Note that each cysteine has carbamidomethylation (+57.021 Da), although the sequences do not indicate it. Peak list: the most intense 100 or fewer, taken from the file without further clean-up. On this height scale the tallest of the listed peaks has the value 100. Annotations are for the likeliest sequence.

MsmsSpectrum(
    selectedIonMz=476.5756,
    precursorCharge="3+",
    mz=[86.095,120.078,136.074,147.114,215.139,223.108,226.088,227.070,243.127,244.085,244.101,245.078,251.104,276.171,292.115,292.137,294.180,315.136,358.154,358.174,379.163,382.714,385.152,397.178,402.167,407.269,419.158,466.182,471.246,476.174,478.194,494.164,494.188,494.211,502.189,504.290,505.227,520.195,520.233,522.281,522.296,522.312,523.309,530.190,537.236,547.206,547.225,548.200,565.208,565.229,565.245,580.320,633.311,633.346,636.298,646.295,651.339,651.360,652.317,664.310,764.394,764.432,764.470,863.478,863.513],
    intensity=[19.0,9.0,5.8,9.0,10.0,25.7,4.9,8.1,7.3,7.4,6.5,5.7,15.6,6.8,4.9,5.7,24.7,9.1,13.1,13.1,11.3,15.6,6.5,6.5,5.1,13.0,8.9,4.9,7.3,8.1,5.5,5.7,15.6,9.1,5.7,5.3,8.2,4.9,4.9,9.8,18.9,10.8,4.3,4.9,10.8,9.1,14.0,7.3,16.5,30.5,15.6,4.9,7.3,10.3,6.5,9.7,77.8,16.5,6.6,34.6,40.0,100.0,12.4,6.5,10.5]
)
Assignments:
m/z 147.114: y1 +K
m/z 294.180: y2 +F
m/z 407.269: y3 +I
m/z 522.296: y4 +D
m/z 651.339: y5 +E
m/z 764.432: y6 +L
m/z 382.714: y6 2+
m/z 251.104: b2 +SY
m/z 379.163: b3 +Q
m/z 494.188: b4 +D
m/z 565.229: b5 +A
m/z 276.171: y2-H2O
m/z 504.290: y4-H2O
m/z 547.225: b5-H2O
m/z 548.200: b5-NH3
m/z 646.295: b6-H2O
m/z 223.108: a2
m/z 537.236: a5
m/z 245.078: int(ED)
m/z 471.246: int(LEDI)
m/z 478.194: int(YQDA)
m/z 86.095: imm. L/I
m/z 120.078: imm. F
m/z 136.074: imm. Y
Peptide call: SYQDAVLEDIFK
Reliability: 0.99
Runners-up: none in contention
Theoretical neutral mass: 1426.6980 Da; Backbone bonds with an ion: 10 of 11; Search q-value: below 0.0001; From protein: Peptidyl-prolyl cis-trans isomerase FKBP7 (FKBP7, Q9Y680); Protein positions: 188-199; Protein's organism: Homo sapiens; Neutral mass: 1426.705 Da

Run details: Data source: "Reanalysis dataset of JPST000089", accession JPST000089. Biological source: Homo sapiens. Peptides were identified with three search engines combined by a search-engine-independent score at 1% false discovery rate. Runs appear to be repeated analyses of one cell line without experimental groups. Conditions of this sample: strain: TIG-120; material: dermal fibroblast cells. The protease here was trypsin. Instrument of acquisition: TripleTOF 5600.